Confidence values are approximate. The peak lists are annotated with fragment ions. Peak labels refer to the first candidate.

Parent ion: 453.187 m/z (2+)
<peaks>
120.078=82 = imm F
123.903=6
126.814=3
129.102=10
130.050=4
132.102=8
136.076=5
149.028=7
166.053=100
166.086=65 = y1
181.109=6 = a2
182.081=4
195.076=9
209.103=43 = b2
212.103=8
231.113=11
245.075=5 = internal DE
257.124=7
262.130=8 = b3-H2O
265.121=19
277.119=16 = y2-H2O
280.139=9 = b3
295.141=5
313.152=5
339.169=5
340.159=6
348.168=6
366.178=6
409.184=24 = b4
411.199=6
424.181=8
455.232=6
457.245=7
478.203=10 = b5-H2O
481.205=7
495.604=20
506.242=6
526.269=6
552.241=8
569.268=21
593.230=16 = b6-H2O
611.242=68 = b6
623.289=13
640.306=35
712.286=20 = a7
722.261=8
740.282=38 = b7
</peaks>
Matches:
1. HAAESDEF	0.99
PTMs: none | Molecular formula: C38H52N10O16 | Bond coverage: 5 of 7 | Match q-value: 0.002 | Source protein: Cell division cycle protein 27 homolog (CDC27, P30260) | Protein's organism: Homo sapiens | Observed mass: 904.359 Da | Order not shown by the fragments: H1-A2, S5-D6

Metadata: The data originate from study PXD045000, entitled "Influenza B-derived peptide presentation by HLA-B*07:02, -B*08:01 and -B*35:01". The sample originates from Homo sapiens. The study identifies influenza B virus peptides presented by HLA-B*07:02, -B*08:01 and -B*35:01, using C1R B-lymphoblastoid cells transfected with each allele, infected with influenza B or left uninfected, and profiling HLA class I immunopeptidomes. This deposit holds the uninfected C1R.B*07:02 and C1R.B*35:01 samples, each split into 9 peptide fraction pools. Experimental condition: strain: C1R.B*35:01; material: B-lymphoblastoid cells; genotype: transfected with HLA-B*35:01; treatment: uninfected; extract: HLA class I peptides immunopurified with W6/32 antibody; fraction: pool 8. Keep in mind that nobody digested this sample with a protease before measuring it. Note that the instrument was Q Exactive.